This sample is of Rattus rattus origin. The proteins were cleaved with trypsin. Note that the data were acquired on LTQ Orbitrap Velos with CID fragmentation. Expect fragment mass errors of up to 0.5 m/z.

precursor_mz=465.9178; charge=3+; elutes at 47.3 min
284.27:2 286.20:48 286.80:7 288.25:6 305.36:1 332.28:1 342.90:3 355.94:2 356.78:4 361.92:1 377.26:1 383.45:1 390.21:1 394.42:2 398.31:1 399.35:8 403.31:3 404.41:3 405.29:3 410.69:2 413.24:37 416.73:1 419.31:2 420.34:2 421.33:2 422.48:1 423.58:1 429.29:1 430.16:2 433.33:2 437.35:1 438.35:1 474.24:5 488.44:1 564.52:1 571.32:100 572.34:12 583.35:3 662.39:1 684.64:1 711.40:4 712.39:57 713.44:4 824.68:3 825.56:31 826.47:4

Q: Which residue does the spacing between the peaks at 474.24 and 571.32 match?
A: The spacing of 97.08 matches proline (P), whose residue mass is 97.05.

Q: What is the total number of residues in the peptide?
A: 9 amino acid residues.

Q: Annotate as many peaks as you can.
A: 571.32 is y5, 712.39 is b3, 286.20 is y5^2+, 413.24 is b4^2+, 825.56 is b4, 572.34 is y5 isotope, 288.25 is y2, 474.24 is y4, 826.47 is b4 isotope, 713.44 is b3 isotope, 403.31 is y3, 583.35 is b2, 342.90 is y6^2+

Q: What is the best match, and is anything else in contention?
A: [iTRAQ8plex]-YDEIPADLR
Assignment confidence: confident